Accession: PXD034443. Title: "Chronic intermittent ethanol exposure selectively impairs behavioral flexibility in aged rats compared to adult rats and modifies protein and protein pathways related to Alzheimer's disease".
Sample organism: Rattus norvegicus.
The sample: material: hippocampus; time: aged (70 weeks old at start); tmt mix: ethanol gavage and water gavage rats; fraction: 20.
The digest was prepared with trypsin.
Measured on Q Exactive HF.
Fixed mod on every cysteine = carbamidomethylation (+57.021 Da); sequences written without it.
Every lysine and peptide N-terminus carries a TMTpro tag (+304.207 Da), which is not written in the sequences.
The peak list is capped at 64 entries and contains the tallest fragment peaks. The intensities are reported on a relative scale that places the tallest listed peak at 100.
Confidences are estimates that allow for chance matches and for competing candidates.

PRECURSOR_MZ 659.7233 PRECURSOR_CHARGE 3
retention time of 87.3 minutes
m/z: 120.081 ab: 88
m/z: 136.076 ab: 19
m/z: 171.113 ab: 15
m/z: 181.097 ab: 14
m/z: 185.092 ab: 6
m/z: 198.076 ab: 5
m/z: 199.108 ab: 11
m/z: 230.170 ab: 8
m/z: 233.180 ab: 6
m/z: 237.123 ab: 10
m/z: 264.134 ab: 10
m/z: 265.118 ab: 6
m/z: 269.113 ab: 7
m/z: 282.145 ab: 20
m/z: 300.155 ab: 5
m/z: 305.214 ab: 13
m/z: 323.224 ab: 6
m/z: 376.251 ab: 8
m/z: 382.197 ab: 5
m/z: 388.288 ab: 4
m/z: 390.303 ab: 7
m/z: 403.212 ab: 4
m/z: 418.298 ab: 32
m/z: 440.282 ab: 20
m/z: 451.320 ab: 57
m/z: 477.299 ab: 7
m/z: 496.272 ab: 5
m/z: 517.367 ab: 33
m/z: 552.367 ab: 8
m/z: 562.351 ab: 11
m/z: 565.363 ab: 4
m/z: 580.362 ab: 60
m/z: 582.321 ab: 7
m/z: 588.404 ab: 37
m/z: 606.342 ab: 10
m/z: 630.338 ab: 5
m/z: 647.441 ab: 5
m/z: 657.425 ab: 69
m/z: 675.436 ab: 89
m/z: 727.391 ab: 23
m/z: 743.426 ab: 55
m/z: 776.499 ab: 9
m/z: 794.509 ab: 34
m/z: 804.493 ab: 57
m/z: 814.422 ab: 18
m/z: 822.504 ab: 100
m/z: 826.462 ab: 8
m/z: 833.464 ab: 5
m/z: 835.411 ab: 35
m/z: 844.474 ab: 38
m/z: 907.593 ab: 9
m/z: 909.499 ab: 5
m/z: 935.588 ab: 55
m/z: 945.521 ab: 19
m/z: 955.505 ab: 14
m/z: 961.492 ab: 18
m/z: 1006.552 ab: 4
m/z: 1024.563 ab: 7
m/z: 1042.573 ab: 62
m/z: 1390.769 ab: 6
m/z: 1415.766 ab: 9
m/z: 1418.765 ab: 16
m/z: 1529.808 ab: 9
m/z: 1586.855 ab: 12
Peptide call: LVASFIPTTYEK
Confidence: 99%
PTMs: only the fixed ones
Elemental formula: C81[13C]14H151N15[15N]4O25
Calculated monoisotopic mass: 1976.1480 Da
Error: +0.1 ppm
Share of listed intensity explained: 77%
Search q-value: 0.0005
Neutral mass: 1976.148 Da
Residues the ladder does not order: none
Interpreted peaks:
451.320: y1
580.362: y2
743.426: y3
844.474: y4
945.521: y5
1042.573: y6
418.298: b1
517.367: b2
588.404: b3
675.436: b4
822.504: b5
935.588: b6
562.351: y2-H2O
826.462: y4-H2O
1024.563: y6-H2O
657.425: b4-H2O
804.493: b5-H2O
390.303: a1
647.441: a4
794.509: a5
907.593: a6
171.113: internal-VA
181.097: internal-PT-H2O
199.108: internal-PT
237.123: internal-TY-CO
265.118: internal-TY
282.145: internal-PTT-H2O
300.155: internal-PTT
120.081: F immonium
136.076: Y immonium
305.214: whole tag